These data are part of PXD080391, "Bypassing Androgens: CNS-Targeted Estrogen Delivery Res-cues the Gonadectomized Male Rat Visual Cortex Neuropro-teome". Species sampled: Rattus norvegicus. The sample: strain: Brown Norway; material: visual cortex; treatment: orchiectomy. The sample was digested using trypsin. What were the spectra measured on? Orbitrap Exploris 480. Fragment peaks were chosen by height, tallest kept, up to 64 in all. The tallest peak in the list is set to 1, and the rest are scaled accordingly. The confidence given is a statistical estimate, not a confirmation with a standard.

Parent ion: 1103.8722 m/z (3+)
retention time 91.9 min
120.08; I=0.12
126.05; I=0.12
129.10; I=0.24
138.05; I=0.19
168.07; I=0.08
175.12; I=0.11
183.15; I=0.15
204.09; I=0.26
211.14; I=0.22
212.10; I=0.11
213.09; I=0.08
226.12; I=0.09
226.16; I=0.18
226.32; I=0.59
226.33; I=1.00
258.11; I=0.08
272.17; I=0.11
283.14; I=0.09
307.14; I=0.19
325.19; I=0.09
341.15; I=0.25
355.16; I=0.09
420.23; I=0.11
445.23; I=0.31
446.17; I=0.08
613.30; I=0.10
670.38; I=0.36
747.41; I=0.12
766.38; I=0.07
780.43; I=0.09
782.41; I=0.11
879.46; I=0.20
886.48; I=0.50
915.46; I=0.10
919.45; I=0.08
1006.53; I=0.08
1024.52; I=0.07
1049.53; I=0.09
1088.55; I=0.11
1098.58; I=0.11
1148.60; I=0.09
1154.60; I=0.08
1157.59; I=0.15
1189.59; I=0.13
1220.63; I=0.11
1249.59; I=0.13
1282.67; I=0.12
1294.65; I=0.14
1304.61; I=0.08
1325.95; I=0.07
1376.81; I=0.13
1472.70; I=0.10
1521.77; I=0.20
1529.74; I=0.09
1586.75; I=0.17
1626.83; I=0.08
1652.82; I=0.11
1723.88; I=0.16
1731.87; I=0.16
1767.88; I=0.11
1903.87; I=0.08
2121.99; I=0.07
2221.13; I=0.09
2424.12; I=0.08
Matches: {"MAQDLKDIIEHLNMAGGPADTSDPLQQIC(+57.02)K": 0.99}
Mods: carbamidomethylation on C29; Molecular formula: C139H229N39O48S3; Theoretical neutral mass: 3308.5839 Da; Bonds covered: 15 of 29; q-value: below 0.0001; Protein's organism: Rattus norvegicus; Order not shown by the fragments: M1-D4, L5-I8, I9-E10, L12-N13, P18-A19, S22-D23, P24-Q27, C29-K30
Interpreted peaks:
120.08; I=0.12 "n/a"
126.05; I=0.12 "n/a"
129.10; I=0.24 "y1-18"
138.05; I=0.19 "n/a"
168.07; I=0.08 "n/a"
175.12; I=0.11 "n/a"
183.15; I=0.15 "n/a"
204.09; I=0.26 "n/a"
211.14; I=0.22 "n/a"
212.10; I=0.11 "int. GGP"
213.09; I=0.08 "n/a"
226.12; I=0.09 "int. GPA"
226.16; I=0.18 "n/a"
226.32; I=0.59 "n/a"
226.33; I=1.00 "n/a"
258.11; I=0.08 "n/a"
272.17; I=0.11 "n/a"
283.14; I=0.09 "int. AGGP"
307.14; I=0.19 "y2"
325.19; I=0.09 "n/a"
341.15; I=0.25 "int. GPAD"
355.16; I=0.09 "n/a"
420.23; I=0.11 "y3"
445.23; I=0.31 "n/a"
446.17; I=0.08 "b4"
613.30; I=0.10 "n/a"
670.38; I=0.36 "n/a"
747.41; I=0.12 "n/a"
766.38; I=0.07 "n/a"
780.43; I=0.09 "n/a"
782.41; I=0.11 "n/a"
879.46; I=0.20 "n/a"
886.48; I=0.50 "y7"
915.46; I=0.10 "b8"
919.45; I=0.08 "b17^2"
1006.53; I=0.08 "n/a"
1024.52; I=0.07 "n/a"
1049.53; I=0.09 "n/a"
1088.55; I=0.11 "y9"
1098.58; I=0.11 "n/a"
1148.60; I=0.09 "n/a"
1154.60; I=0.08 "n/a"
1157.59; I=0.15 "b10"
1189.59; I=0.13 "y10"
1220.63; I=0.11 "n/a"
1249.59; I=0.13 "n/a"
1282.67; I=0.12 "n/a"
1294.65; I=0.14 "b11"
1304.61; I=0.08 "y11"
1325.95; I=0.07 "n/a"
1376.81; I=0.13 "n/a"
1472.70; I=0.10 "y13"
1521.77; I=0.20 "b13"
1529.74; I=0.09 "y14"
1586.75; I=0.17 "y15"
1626.83; I=0.08 "n/a"
1652.82; I=0.11 "b14"
1723.88; I=0.16 "n/a"
1731.87; I=0.16 "n/a"
1767.88; I=0.11 "n/a"
1903.87; I=0.08 "n/a"
2121.99; I=0.07 "n/a"
2221.13; I=0.09 "n/a"
2424.12; I=0.08 "b23"